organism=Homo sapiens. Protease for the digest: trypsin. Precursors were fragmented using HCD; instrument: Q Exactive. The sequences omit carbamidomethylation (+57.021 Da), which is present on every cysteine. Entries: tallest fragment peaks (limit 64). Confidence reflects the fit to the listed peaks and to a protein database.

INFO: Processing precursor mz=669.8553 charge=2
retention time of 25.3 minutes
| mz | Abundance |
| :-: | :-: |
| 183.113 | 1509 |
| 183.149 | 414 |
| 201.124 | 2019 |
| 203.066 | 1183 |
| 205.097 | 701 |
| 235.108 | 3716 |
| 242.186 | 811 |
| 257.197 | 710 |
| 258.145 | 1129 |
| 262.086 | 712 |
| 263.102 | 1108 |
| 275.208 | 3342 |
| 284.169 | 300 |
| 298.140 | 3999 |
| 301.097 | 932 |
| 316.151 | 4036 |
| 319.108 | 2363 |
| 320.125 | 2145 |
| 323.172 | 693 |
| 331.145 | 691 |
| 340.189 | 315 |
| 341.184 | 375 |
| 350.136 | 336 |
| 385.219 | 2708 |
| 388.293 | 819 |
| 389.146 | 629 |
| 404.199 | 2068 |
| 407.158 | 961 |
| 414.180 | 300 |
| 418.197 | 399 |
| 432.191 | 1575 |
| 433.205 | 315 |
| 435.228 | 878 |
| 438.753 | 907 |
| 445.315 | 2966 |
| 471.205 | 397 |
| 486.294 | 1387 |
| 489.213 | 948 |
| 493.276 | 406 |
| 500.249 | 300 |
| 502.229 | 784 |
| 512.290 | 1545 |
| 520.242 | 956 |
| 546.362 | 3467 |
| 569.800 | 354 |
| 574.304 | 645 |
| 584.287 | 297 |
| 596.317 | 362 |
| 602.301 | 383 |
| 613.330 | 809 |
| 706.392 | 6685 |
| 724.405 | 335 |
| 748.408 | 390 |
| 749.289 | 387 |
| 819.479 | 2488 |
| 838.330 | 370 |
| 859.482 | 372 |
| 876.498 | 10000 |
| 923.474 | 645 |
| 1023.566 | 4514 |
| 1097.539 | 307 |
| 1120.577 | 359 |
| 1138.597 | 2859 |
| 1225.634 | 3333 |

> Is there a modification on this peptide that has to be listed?
The answer is no.

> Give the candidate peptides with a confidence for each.
LSDFGLCTGLKK
P(correct): 0.99
Close rivals: none

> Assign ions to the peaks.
[(275.208, "y2"), (388.293, "y3"), (445.315, "y4"), (546.362, "y5"), (706.392, "y6"), (819.479, "y7"), (876.498, "y8"), (438.753, "y8²⁺"), (1023.566, "y9"), (512.290, "y9²⁺"), (1138.597, "y10"), (569.800, "y10²⁺"), (1225.634, "y11"), (201.124, "b2"), (316.151, "b3"), (520.242, "b5"), (257.197, "y2-H2O"), (1120.577, "y10-H2O"), (183.113, "b2-H2O"), (298.140, "b3-H2O"), (502.229, "b5-H2O"), (203.066, "internal SD"), (205.097, "internal FG"), (235.108, "internal DF-CO"), (242.186, "internal LK"), (262.086, "internal CT"), (263.102, "internal DF"), (301.097, "internal CTG-H2O"), (319.108, "internal CTG"), (320.125, "internal DFG"), (331.145, "internal GLC"), (350.136, "internal SDF"), (407.158, "internal SDFG"), (432.191, "internal GLCT")]

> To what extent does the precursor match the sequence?
Calc. m/z 669.8579, error -3.9 ppm.

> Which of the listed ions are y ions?
y2, y3, y4, y5, y6, y7, y8, y9, y10 and y11.